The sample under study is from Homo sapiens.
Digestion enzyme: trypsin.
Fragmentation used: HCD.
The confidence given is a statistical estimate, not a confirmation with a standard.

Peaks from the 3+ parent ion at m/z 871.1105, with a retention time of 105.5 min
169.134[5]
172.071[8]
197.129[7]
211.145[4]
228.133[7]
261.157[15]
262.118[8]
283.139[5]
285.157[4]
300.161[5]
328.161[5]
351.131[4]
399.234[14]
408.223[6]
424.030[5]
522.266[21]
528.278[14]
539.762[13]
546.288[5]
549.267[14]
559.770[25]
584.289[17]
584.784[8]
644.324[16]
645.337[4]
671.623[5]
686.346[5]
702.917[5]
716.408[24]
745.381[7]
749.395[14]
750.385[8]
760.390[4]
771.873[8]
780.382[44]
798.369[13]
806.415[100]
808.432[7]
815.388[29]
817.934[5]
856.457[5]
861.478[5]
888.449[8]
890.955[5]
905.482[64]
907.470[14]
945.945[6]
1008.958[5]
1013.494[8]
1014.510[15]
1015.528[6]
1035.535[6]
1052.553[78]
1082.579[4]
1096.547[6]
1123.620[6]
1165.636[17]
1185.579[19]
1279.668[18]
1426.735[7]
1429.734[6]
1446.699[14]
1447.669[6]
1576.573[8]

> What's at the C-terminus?
Lysine, written K.

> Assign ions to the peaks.
- 172.071: b1
- 228.133: NL internal
- 261.157: y2
- 262.118: FN internal
- 283.139: b2-NH3
- 285.157: GNL internal
- 300.161: b2
- 399.234: b3
- 408.223: y3
- 522.266: y4
- 528.278: b4
- 549.267: b10-NH3^2
- 584.289: b11-H2O^2
- 584.784: b11-NH3^2
- 686.346: b6
- 749.395: y6
- 771.873: b14-NH3^2
- 780.382: b14^2
- 798.369: b7-NH3
- 806.415: y7
- 815.388: b7
- 888.449: y8-NH3
- 905.482: y8
- 1013.494: b9
- 1035.535: y9-NH3
- 1052.553: y9
- 1165.636: y10
- 1185.579: b11
- 1279.668: y11
- 1426.735: y12
- 1446.699: b13

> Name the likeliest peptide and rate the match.
(+43.01)-QKVEGTEPTTAFNLFVGNLNFNK (almost certain, 99%)

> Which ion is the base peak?
The peak at m/z 806.415 is assigned to y7, which represents the last 7 residues (GNLNFNK), charge 1+.

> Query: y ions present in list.
y2, y3, y4, y6, y7, y8, y9, y10, y11 and y12.